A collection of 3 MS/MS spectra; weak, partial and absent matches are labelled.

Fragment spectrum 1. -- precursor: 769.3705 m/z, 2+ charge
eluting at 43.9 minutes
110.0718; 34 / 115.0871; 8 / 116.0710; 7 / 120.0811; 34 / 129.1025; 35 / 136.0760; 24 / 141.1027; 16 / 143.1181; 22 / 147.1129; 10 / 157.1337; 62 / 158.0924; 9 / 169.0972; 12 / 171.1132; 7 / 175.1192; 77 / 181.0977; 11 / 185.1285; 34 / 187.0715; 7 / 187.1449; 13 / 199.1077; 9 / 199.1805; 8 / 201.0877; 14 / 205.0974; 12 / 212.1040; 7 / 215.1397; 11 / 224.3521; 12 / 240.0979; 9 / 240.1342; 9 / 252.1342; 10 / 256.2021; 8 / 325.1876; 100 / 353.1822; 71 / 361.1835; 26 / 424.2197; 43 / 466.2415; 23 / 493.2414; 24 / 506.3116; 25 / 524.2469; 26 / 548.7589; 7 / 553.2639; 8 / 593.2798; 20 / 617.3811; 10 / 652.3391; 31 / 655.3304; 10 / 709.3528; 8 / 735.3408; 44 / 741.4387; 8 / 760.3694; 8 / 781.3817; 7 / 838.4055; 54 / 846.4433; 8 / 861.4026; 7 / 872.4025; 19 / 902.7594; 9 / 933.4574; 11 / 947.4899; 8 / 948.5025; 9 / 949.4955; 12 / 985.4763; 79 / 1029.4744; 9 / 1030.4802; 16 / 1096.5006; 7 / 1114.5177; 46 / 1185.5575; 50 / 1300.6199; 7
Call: (-17.03)-QGAIAEFGEKYGER
Posterior probability: 0.99
Modified residues: cyclisation to pyroglutamate on the N-terminus
Formula: C68H100N18O23
Calculated mass: 1536.7209 Da
Matched intensity: 65%
Source protein: Alanine--tRNA ligase (alaS, A0ABY6I5S0)
Ions assigned: a_4 325.1876, y_8 985.4763, y_1 175.1192, b_4 353.1822, internal AI-CO 157.1337, y_7 838.4055, y_10 1185.5575, y_9 1114.5177, b_5 424.2197, imm F 120.0811, internal AI 185.1285, y_5 652.3391, y_3 361.1835, y_4 524.2469, y_8++ 493.2414, imm Y 136.0760, y_10++ 593.2798, internal AE 201.0877, internal FG 205.0974, y_1-NH3 158.0924, b_3 240.0979, b_6 553.2639, p-H2O++ 760.3694, y_6 781.3817, a_3 212.1040, internal GE 187.0715, y_9-H2O 1096.5006, y_9-H2O++ 548.7589

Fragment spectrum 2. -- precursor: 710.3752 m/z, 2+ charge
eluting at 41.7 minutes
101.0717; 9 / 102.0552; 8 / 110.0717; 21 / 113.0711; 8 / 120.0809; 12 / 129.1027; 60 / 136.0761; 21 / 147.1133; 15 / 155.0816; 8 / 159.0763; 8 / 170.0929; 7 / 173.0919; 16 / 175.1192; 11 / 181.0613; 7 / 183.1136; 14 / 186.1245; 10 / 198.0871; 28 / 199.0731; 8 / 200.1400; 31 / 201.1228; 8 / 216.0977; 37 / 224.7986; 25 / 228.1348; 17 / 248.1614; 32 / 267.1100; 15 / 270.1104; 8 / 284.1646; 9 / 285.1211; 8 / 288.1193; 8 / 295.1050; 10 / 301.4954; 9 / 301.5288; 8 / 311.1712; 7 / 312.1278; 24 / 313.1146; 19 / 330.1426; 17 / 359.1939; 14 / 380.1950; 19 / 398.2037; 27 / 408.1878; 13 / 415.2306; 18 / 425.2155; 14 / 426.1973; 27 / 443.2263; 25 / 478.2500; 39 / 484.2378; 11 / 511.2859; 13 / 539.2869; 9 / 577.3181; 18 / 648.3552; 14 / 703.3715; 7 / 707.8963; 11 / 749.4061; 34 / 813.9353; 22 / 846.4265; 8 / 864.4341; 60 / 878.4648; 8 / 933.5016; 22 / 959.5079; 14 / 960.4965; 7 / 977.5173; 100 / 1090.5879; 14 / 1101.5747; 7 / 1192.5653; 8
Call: GGTNILDTAVTETK
Posterior probability: 0.99
Modified residues: none
Formula: C59H102N16O24
Calculated mass: 1418.7253 Da
Matched intensity: 68%
Source protein: Alanine--tRNA ligase (alaS, A0ABY6I5S0)
Ions assigned: y_9 977.5173, y_1-H2O 129.1027, y_8 864.4341, y_4 478.2500, b_3 216.0977, y_7 749.4061, y_2 248.1614, internal NI-CO 200.1400, b_3-H2O 198.0871, b_5-NH3 426.1973, b_5 443.2263, b_4-H2O 312.1278, b_4-NH3 313.1146, y_5 577.3181, a_5 415.2306, internal NI 228.1348, b_4 330.1426, internal TA 173.0919, y_1 147.1133, y_3-H2O 359.1939, y_6 648.3552, y_10 1090.5879, internal VT-H2O 183.1136, b_5-H2O 425.2155, y_9-H2O 959.5079, b_6-NH3 539.2869, internal GT 159.0763, imm E 102.0552, internal TA-H2O 155.0816, internal DTA-H2O 270.1104, internal DTA 288.1193, internal VT 201.1228, y_8-H2O 846.4265, y_9-NH3 960.4965

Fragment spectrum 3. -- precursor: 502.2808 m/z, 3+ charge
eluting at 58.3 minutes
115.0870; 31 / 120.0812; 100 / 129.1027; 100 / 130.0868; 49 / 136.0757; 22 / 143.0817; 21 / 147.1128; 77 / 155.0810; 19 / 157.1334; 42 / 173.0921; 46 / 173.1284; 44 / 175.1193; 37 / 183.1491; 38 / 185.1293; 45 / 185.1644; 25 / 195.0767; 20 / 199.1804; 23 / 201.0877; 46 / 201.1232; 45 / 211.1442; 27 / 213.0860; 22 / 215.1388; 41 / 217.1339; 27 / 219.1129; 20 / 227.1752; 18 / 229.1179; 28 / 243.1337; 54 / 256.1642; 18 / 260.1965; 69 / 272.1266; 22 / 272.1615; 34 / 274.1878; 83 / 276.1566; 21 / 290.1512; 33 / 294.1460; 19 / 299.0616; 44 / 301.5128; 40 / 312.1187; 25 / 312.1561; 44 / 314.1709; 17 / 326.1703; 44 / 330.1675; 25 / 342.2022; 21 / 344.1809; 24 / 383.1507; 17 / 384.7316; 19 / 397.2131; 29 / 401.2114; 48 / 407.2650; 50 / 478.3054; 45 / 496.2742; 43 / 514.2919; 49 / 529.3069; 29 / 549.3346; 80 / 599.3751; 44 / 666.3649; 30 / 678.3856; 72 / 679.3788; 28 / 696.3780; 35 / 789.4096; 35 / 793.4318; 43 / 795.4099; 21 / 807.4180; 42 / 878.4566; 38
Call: IETVALAEEAAFLK
Posterior probability: 0.50
Lower-ranked matches: IETVAIAEEAAFLK 0.50
These differ only by I and L, which have the same mass.
Ions assigned (top candidate): imm F 120.0812, y_1-H2O 129.1027, y_5 549.3346, y_1 147.1128, y_6 678.3856, y_2 260.1965, b_2 243.1337, y_3 407.2650, y_1-NH3 130.0868, b_5 514.2919, y_4 478.3054, internal ETV-H2O 312.1561, b_3-H2O 326.1703, y_9++ 496.2742, y_7 807.4180, a_2 215.1388, y_8 878.4566, y_7-H2O 789.4096, y_13++ 696.3780, internal TVA 272.1615, internal AAF 290.1512, internal ETV 330.1675, b_3 344.1809, internal ALA 256.1642, internal LAE 314.1709

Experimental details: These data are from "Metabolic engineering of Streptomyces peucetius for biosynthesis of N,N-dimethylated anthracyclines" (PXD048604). The sample was prepared from Streptomyces peucetius subsp. caesius. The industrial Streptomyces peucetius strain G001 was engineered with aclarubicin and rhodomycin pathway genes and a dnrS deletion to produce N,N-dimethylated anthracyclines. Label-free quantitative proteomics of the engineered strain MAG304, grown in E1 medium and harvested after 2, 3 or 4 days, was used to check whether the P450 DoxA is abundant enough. Proteolytic enzyme: trypsin. Fragmentation: HCD; instrument: Q Exactive HF.